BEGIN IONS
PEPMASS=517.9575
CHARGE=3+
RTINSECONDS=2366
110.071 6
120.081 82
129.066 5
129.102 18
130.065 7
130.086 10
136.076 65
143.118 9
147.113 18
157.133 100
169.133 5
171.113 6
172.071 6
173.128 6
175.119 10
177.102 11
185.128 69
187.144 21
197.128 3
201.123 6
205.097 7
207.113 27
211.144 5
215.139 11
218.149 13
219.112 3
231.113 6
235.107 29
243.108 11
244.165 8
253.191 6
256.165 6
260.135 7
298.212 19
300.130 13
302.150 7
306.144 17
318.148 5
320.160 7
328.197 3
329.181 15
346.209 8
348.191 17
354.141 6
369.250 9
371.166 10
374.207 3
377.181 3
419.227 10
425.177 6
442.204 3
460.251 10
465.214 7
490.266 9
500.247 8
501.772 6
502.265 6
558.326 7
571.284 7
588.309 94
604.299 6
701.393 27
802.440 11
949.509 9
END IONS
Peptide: ALLAYAFTLAGNQAK
Estimated confidence: very strong
Modifications: none | Precursor error: +3.2 ppm | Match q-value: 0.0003 | Neutral mass: 1550.851 Da
Explained peaks: immonium F = 120.081, internal AG = 129.066, y1-18 = 129.102, y1-17 = 130.086, immonium Y = 136.076, y1 = 147.113, a2 = 157.133, internal GN = 172.071, b2 = 185.128, internal TL-28 = 187.144, internal TL-18 = 197.128, y2-17 = 201.123, internal AY-28 = 207.113, internal TL = 215.139, y2 = 218.149, internal AF = 219.112, internal AY = 235.107, internal NQ = 243.108, b3 = 298.212, internal GNQ = 300.130, internal AFT-18 = 302.150, internal AYA = 306.144, internal AFT = 320.160, y3-18 = 328.197, y3-17 = 329.181, y3 = 346.209, internal LAY = 348.191, b4 = 369.250, internal AGNQ = 371.166, internal LAYA = 419.227, y4 = 460.251, y5-17 = 500.247, y10-18^2 = 501.772, y10-17^2 = 502.265, y6-17 = 571.284, y6 = 588.309, y7 = 701.393, y8 = 802.440, y9 = 949.509

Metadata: Proteins were proteolysed with trypsin. The peptide ions were fragmented by HCD; the mass spectrometer was Q Exactive.